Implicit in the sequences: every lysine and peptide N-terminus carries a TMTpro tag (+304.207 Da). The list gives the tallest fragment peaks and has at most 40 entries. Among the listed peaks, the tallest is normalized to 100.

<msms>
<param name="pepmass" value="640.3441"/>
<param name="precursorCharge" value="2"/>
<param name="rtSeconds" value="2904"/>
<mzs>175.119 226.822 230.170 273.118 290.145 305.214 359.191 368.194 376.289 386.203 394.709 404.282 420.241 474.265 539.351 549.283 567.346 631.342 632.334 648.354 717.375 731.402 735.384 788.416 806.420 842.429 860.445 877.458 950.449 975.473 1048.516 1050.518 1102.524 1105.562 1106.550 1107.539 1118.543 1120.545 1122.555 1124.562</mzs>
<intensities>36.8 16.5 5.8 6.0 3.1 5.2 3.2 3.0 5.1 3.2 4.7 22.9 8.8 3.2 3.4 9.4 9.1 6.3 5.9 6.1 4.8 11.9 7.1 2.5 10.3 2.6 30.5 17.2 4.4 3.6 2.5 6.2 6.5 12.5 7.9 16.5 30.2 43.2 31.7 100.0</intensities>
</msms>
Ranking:
1. DEVSAALDR (firm)
PTMs: only the fixed ones | Monoisotopic mass: 1278.6740 Da | Error: -0.3 ppm | Matched intensity: 37% | Bonds covered: 8 of 8 | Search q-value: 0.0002
Explained peaks: 175.119 y1 | 273.118 y2-NH3 | 290.145 y2 | 305.214 tag ion | 386.203 y3-NH3 | 420.241 b1 | 474.265 y4 | 549.283 b2 | 631.342 precursor-H2O²⁺ | 632.334 y6 | 648.354 b3 | 717.375 b4-H2O | 731.402 y7 | 735.384 b4 | 788.416 b5-H2O | 806.420 b5 | 842.429 y8-H2O | 860.445 y8 | 877.458 b6 | 1105.562 b8

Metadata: Protease: trypsin. MS used: Orbitrap Fusion Lumos.